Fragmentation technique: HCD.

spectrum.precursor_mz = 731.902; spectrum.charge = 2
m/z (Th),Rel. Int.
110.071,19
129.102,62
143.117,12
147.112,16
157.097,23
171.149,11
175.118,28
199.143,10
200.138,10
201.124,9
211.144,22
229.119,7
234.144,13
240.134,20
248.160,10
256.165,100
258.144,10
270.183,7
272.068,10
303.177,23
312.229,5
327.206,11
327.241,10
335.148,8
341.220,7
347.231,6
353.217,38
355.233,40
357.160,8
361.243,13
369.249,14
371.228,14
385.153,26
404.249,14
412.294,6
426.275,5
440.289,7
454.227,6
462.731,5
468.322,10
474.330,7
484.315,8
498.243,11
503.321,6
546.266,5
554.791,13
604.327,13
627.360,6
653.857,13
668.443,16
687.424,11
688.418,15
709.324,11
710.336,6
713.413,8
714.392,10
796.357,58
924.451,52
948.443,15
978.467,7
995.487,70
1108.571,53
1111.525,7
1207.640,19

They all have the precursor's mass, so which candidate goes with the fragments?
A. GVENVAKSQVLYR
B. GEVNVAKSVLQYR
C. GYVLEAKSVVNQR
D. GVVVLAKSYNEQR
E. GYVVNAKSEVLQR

D, which is GVVVLAKSYNEQR. The matched b and y ions number 3 for A, 1 for B, 2 for C, 17 for D and 2 for E.

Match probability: 0.99
Identified fragments: 256.17 = b3, 995.49 = y8, 129.10 = a2, 796.36 = y6, 1108.57 = y9, 924.45 = y7, 355.23 = b4, 175.12 = y1, 303.18 = y2, 157.10 = b2, 1207.64 = y10, 653.86 = y11²⁺, 554.79 = y9²⁺, 604.33 = y10²⁺, 171.15 = int(VV-CO), 498.24 = y8²⁺, 709.32 = y5, 199.14 = int(VV), 200.14 = int(AK), 327.24 = a4, 978.47 = y8-NH3, 412.29 = int(VLAK), 462.73 = y7²⁺, 546.27 = y4, 312.23 = int(VVL)